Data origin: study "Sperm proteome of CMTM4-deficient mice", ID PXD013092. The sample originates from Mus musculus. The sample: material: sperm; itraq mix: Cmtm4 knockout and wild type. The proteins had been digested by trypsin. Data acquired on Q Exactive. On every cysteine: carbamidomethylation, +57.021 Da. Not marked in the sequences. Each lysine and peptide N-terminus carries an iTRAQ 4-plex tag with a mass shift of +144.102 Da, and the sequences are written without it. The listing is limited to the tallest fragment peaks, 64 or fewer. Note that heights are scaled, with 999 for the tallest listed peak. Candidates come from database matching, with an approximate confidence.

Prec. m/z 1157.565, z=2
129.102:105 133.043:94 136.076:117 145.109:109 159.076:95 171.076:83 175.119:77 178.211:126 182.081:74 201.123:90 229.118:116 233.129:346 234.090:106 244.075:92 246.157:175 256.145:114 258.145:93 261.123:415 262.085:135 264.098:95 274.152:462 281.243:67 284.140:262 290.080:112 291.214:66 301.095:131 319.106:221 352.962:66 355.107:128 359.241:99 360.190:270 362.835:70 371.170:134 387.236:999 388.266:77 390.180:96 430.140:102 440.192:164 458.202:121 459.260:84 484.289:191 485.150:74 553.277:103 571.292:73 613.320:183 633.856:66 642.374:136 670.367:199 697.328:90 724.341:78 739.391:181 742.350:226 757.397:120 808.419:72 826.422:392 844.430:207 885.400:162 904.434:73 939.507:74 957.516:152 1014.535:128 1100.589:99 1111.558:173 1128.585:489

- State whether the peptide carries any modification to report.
  No.

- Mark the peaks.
  y1 +Y = 182.081, b1 +E = 274.152, b2 +I = 387.236, b3 +P = 484.289, b4 +W = 670.367, b5 +S = 757.397, b6 +S = 844.430, b7 +I = 957.516, b8 +G = 1014.535, b9 +N = 1128.585, b5-H2O = 739.391, b6-H2O = 826.422, b7-H2O = 939.507, b9-NH3 = 1111.558, a1 = 246.157, a2 = 359.241, a4 = 642.374, a9 = 1100.589, int(TG) = 159.076, int(SI) = 201.123, int(VE) = 229.118, int(PY-CO) = 233.129, int(CT-CO) = 234.090, int(CT-H2O) = 244.075, int(PW-CO) = 256.145, int(SIG) = 258.145, int(PY) = 261.123, int(CT) = 262.085, int(PW) = 284.140, int(EC) = 290.080, int(CTG-H2O) = 301.095, int(CTG) = 319.106, int(PYV) = 360.190, int(PWS) = 371.170, int(PWSS) = 458.202, int(PYVV) = 459.260, imm(C(cam)) = 133.043, imm(Y) = 136.076, cleaved tag = 145.109

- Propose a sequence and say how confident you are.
    EIPWSSIGNPYVVECTGVY	99%

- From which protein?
  Glyceraldehyde-3-phosphate dehydrogenase, testis-specific (Gapdhs, Q64467), residues 187 to 205.

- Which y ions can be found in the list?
  y1.

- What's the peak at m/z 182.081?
  m/z 182.081 represents y1, namely the last residue (Y), charge 1+.